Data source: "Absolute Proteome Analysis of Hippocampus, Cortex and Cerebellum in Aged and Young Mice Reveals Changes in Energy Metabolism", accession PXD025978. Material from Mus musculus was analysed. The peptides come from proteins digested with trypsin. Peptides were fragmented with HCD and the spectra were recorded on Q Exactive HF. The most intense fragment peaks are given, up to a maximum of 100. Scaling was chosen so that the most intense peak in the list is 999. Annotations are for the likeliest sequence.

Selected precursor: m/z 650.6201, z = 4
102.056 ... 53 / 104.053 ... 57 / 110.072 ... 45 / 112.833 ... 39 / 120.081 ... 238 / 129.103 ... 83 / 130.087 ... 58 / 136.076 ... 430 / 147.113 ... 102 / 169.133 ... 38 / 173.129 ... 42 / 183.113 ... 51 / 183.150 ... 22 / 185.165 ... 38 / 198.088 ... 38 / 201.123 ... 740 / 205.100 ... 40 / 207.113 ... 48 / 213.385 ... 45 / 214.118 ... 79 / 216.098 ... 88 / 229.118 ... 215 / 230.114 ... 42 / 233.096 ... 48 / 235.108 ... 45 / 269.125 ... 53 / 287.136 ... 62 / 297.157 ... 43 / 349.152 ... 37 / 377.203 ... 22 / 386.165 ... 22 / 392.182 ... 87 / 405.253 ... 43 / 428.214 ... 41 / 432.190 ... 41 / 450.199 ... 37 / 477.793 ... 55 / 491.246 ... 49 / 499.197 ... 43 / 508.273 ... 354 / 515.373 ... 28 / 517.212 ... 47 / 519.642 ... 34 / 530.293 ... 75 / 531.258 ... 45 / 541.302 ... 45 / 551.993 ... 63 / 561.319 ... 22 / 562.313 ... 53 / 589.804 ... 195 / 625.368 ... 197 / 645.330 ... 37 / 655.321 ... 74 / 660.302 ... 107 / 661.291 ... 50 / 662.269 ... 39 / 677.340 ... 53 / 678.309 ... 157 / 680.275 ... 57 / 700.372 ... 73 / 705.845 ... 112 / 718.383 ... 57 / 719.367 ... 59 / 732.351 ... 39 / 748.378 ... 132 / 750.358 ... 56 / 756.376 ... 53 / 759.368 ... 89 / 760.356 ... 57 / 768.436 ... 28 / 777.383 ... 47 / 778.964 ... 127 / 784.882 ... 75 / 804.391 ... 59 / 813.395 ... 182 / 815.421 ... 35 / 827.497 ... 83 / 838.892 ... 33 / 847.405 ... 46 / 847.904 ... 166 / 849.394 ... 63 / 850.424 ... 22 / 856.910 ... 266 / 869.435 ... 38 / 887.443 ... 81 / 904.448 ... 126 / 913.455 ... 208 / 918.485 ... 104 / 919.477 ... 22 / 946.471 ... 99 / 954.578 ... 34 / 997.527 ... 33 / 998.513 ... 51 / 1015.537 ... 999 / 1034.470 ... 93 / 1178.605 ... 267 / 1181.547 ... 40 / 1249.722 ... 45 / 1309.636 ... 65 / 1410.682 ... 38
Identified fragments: 147.113 -> y1 | 515.373 -> y4 | 954.578 -> y8 | 477.793 -> y8++ | 1249.722 -> y11 | 625.368 -> y11++ | 778.964 -> y14++ | 519.642 -> y14+++ | 827.497 -> y15++ | 551.993 -> y15+++ | 718.383 -> b7 | 815.421 -> b8 | 946.471 -> b9 | 129.103 -> y1-H2O | 130.087 -> y1-NH3 | 700.372 -> b7-H2O | 169.133 -> a2 | 102.056 -> immonium E | 104.053 -> immonium M
ID: VPPPPETPMPPPLPPTPDQVIVRK
Match confidence: 90%
PTMs: none | Monoisotopic mass: 2598.4244 Da | Backbone bonds with an ion: 8 of 23 | Source protein: Splicing factor 3A subunit 1 (Sf3a1, Q8K4Z5) | Location: 366-389 | Species: Mus musculus | Observed mass: 2598.451 Da
Apparently also in the isolation window: DLYANTVLSGGTTMYPGIADRMQK, 4+, precursor 651.32. Ions: 229.118 -> b2 | 392.182 -> b3 | 562.313 -> y4 | 677.340 -> y5 | 678.309 -> b6 | 748.378 -> y6 | 777.383 -> b7 | 918.485 -> y8 | 1015.537 -> y9 | 1178.605 -> y10 | 1309.636 -> y11 | 1410.682 -> y12